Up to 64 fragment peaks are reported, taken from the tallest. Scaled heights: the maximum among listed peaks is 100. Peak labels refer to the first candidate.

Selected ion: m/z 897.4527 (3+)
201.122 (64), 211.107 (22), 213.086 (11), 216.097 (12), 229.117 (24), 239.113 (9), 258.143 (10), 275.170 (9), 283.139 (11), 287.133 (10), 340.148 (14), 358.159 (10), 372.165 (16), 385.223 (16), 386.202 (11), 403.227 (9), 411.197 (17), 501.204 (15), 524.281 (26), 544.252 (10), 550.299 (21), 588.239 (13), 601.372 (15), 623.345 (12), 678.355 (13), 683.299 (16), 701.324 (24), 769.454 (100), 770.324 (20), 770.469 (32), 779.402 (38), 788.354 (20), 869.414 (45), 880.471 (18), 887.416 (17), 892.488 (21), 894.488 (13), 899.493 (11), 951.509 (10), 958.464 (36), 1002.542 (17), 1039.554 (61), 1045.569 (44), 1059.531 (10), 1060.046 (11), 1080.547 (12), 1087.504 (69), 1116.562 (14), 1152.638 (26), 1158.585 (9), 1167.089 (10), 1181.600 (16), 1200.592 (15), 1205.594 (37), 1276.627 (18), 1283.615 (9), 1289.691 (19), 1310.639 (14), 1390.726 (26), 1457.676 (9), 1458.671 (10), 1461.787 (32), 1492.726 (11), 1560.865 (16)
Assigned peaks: 275.170 y2 +QK | 403.227 y3 +Q | 550.299 y4 +F | 678.355 y5 +Q | 779.402 y6 +T | 892.488 y7 +I | 1039.554 y8 +F | 1152.638 y9 +I | 1289.691 y10 +H | 1390.726 y11 +T | 1461.787 y12 +A | 1560.865 y13 +V | 894.488 y15^2+ +NL | 951.509 y16^2+ +N | 1116.562 y19^2+ +NDT | 1167.089 y20^2+ +T | 229.117 b2 +EV | 358.159 b3 +E | 258.143 y2-17 | 386.202 y3-17 | 1158.585 y20-17^2+ | 211.107 b2-18 | 340.148 b3-18 | 201.122 a2
Likeliest peptide: EVETNDTNNLVATHIFITQFQQK (prob. 99%)
Molecular formula: C118H184N32O40
Calculated monoisotopic mass: 2689.3348 Da
Precursor mass error: +0.6 ppm
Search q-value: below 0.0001

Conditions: Taxon: Mytilus edulis. Conditions of this sample: material: digestive gland mitochondria; extract: phosphoprotein enrichment; treatment: hypoxia-reoxygenation (10 min anoxia, 15 min reoxygenation). Enzyme: trypsin. The instrument in this experiment was Q Exactive.